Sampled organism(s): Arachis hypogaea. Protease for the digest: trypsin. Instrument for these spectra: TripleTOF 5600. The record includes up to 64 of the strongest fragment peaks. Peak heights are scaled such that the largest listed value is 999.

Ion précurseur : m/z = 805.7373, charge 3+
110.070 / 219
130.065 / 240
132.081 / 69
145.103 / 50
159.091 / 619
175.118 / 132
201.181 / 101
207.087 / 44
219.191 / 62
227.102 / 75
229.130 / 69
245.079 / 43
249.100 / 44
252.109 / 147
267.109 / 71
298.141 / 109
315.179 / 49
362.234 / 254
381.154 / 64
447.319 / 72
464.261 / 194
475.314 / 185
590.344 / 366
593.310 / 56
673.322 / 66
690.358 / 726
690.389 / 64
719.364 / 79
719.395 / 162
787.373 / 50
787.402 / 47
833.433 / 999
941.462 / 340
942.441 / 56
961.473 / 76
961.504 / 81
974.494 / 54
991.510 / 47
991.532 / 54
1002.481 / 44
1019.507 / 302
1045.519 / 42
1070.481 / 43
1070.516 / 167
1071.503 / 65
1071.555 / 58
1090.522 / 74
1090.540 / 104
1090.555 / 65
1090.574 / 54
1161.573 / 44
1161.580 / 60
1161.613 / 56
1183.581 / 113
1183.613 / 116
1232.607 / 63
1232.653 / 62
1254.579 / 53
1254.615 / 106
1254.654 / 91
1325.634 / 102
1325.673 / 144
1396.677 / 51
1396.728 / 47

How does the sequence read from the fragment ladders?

The precursor m/z of 805.7373 at charge 3+ translates to a neutral mass of 2414.190 Da.

y ladder from the C-terminus, baseline water + proton = 19.018:
y1 175.118: +156.100 = R
y ion 464.261: +289.143 = residues left unassigned
y ion 593.310: +129.049 = E
y ion 690.358: +97.048 = P
y ion 941.462: +251.104 = a gap, perhaps H + N
y ion 1070.516: +129.054 = E
y ion 1183.581: +113.065 = L/I
y ion 1254.615: +71.034 = A
y ion 1396.677: +142.062 = a gap consistent with A + A
Delta (MH+ - last y): 1018.52 = residues left unassigned

Here is the b series, read from the N-terminus and starting from a proton (1.007):
b1 362.234: +361.227 = G with the terminal +304.21
b2 475.314: +113.080 = L/I
b3 590.344: +115.030 = D
b4 719.395: +129.051 = E
b5 833.433: +114.038 = N
b6 1019.507: +186.074 = W
b7 1090.540: +71.033 = A
b8 1161.580: +71.040 = A
b9 1232.607: +71.027 = A

So far the sequence reads [iTRAQ8plex]-GLDENWAAALE<gap 251.104>PE<gap 289.143>R, with masses in place of the unread parts. I and L are not distinguished.

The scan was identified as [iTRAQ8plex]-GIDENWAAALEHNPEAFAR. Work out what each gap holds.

251.104 = HN (calculated 251.102)
289.143 = AFA (calculated 289.143)
Total: 2414.192 Da calculated, 2414.190 Da from the precursor.

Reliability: very strong, 99%
Annotation:
110.07,immonium H
159.09,immonium W
175.12,y1
227.10,internal-PE
229.13,y2-NH3
245.08,internal-DE
249.10,internal-EH-H2O
252.11,internal-HN
267.11,internal-EH
298.14,internal-PEA
362.23,b1
381.15,internal-EHN
447.32,a2
464.26,y4
475.31,b2
590.34,b3
593.31,y5
673.32,y6-NH3
690.36,y6
719.40,b4
787.37,y7-NH3
833.43,b5
941.46,y8
991.51,a6
1002.48,b6-NH3
1019.51,b6
1070.52,y9
1090.54,b7
1161.58,b8
1183.58,y10
1232.61,b9
1254.62,y11
1325.67,y12
1396.68,y13